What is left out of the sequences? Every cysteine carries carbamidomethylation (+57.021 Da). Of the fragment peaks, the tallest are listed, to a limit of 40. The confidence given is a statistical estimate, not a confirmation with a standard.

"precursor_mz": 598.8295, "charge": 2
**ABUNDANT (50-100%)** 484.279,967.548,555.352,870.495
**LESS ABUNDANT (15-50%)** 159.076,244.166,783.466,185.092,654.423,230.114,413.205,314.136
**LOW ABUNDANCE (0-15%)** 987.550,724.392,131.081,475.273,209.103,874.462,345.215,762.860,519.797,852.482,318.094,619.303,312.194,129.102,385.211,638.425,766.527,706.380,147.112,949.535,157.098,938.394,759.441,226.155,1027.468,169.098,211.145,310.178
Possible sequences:
- SAAPSEVPLTPK | 99%
Modified residues: none
Theoretical neutral mass: 1195.6449 Da
Intensity explained: 82%
Bonds covered: 9 of 11
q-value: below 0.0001
Organism: Caenorhabditis elegans
Order taken from the database: S1-A2, P8-L9
Annotated peaks: y1-H2O 129.102, a2 131.081, y1 147.112, internal PS-CO 157.098, b2 159.076, internal AP 169.098, internal PS 185.092, internal PL 211.145, y2-H2O 226.155, b3 230.114, y2 244.166, internal PLT 312.194, internal PSE 314.136, y3 345.215, internal PSEV 413.205, y9-H2O++ 475.273, y9++ 484.279, y10++ 519.797, y5 555.352, y6 654.423, y7 783.466, y8-H2O 852.482, y8 870.495, y9-H2O 949.535, y9 967.548

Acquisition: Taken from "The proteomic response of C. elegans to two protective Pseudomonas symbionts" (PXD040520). The material is from Caenorhabditis elegans. The study asks how two protective Pseudomonas isolates from the natural C. elegans microbiota change the host proteome. Wild-type worms were raised on peptone-free medium plates with lawns of P. lurida MYb11, P. fluorescens MYb115 or the control E. coli OP50, and were harvested as young adults, with four biological replicates per diet. Cleaved with trypsin. Data were collected with HCD fragmentation on Orbitrap Fusion Lumos.